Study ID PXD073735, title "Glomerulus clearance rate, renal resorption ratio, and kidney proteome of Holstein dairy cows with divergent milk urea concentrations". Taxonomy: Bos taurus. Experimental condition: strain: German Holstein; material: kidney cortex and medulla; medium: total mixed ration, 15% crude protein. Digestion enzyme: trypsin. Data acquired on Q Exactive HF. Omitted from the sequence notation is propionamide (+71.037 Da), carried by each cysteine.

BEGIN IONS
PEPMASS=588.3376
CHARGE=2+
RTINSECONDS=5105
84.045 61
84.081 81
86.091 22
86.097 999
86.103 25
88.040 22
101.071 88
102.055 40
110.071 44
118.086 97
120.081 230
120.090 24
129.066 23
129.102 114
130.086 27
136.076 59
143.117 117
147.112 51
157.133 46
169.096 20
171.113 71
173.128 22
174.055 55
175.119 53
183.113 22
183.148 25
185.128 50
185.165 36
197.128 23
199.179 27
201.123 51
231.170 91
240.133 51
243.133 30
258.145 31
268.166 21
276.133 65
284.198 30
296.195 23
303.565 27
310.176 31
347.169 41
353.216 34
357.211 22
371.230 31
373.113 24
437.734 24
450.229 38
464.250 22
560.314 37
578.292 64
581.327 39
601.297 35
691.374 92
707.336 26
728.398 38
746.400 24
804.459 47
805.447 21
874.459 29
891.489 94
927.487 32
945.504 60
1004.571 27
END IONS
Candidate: EKLEVFQALV, probability 99%
Mods: none
Molecular formula: C55H90N12O16
Monoisotopic mass: 1174.6598 Da
Precursor mass error: +0.7 ppm
Explained intensity: 62%
Cleavages seen: 6 of 9
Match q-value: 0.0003
Peak identities: 86.097 immonium L/I | 120.081 immonium F | 118.086 y_1 | 231.170 y_2 | 101.071 immonium Q | 84.081 immonium K-NH3 | 276.133 internal-FQ | 84.045 immonium E-H2O | 945.504 b_8 | 240.133 b_2-H2O | 185.128 internal-AL | 157.133 internal-AL-CO | 347.169 internal-FQA | 102.055 a_1 | 581.327 b_5-H2O | 728.398 b_6-H2O | 560.314 y_5-NH3 | 353.216 b_3-H2O | 927.487 b_8-H2O | 371.230 b_3 | 258.145 b_2 | 284.198 y_3-H2O | 243.133 internal-LE | 874.459 b_7 | 746.400 b_6 | 437.734 b_7^2 | 464.250 b_8-H2O^2 | 805.447 y_7